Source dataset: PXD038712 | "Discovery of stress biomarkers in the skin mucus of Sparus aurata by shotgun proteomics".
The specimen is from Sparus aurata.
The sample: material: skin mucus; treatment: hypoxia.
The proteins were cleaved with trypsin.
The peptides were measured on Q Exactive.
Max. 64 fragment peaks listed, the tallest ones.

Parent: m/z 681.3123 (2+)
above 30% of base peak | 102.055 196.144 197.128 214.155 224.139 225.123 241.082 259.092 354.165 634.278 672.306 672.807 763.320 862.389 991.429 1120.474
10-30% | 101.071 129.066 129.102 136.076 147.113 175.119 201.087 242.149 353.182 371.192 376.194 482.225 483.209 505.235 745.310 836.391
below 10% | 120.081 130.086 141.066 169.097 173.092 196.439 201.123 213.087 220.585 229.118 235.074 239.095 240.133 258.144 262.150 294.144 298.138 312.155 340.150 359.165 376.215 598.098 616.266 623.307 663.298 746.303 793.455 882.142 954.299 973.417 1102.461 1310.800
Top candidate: QLEEVEEENSR
Probability correct: 99%
Mods: none
Theoretical neutral mass: 1360.6107 Da
Bonds covered: 9 of 10
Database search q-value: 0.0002
Protein match: Myosin-10-like (myh14, A0A671X9Y8)
Position in protein: 1945-1955
Species: Sparus aurata
Observed mass: 1360.610 Da
Identified fragments:
101.071 a1
102.055 imm E
175.119 y1
201.123 int(EV-CO)
214.155 a2
224.139 b2-H2O
225.123 b2-NH3
229.118 int(EV)
241.082 int(EE-H2O)
242.149 b2
259.092 int(EE)
262.150 y2
353.182 b3-H2O
354.165 b3-NH3
359.165 y3-NH3
371.192 b3
376.194 y3
482.225 b4-H2O
483.209 b4-NH3
505.235 y4
616.266 y5-H2O
634.278 y5
672.306 prec-H2O^2
672.807 prec-H2O^2+i
745.310 y6-H2O
763.320 y6
862.389 y7
973.417 y8-H2O
991.429 y8
1102.461 y9-H2O
1120.474 y9